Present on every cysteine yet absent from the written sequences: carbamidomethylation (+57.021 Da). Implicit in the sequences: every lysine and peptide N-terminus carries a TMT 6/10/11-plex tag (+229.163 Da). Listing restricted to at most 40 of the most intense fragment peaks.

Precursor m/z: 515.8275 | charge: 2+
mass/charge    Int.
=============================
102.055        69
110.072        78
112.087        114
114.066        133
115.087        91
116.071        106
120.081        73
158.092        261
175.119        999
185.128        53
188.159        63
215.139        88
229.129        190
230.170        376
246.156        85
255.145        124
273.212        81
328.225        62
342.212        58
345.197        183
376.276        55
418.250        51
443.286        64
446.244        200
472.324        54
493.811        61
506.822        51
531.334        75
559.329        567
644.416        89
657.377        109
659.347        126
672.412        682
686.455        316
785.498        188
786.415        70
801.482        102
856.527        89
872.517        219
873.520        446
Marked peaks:
- 175.119: y1
- 246.156: y2
- 472.324: y4
- 686.455: y6
- 345.197: b1
- 446.244: b2
- 559.329: b3
- 672.412: b4
- 785.498: b5
- 856.527: b6
- 158.092: y1-NH3
- 229.129: y2-NH3
- 342.212: y3-NH3
- 418.250: a2
- 531.334: a3
- 644.416: a4
- 506.822: precursor-H2O++
- 185.128: int. IA
- 215.139: int. TL
- 328.225: int. TLL
- 112.087: imm R-NH3
- 230.170: intact tag
Peptide: DTLLIAR (confidence 0.99)
PTMs: only the fixed ones; Molecular formula: C43[13C]4H84N11[15N]O13; Calculated monoisotopic mass: 1029.6385 Da; Error: +1.9 ppm; Share of listed intensity explained: 70%; Cleavages seen: 6 of 6; Observed mass: 1029.640 Da; Residues the ladder does not order: none

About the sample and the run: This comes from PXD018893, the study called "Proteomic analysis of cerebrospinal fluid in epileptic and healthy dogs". organism=Canis lupus familiaris. Sample details: material: cerebrospinal fluid. Enzyme: trypsin. Spectrometer: Q Exactive Plus.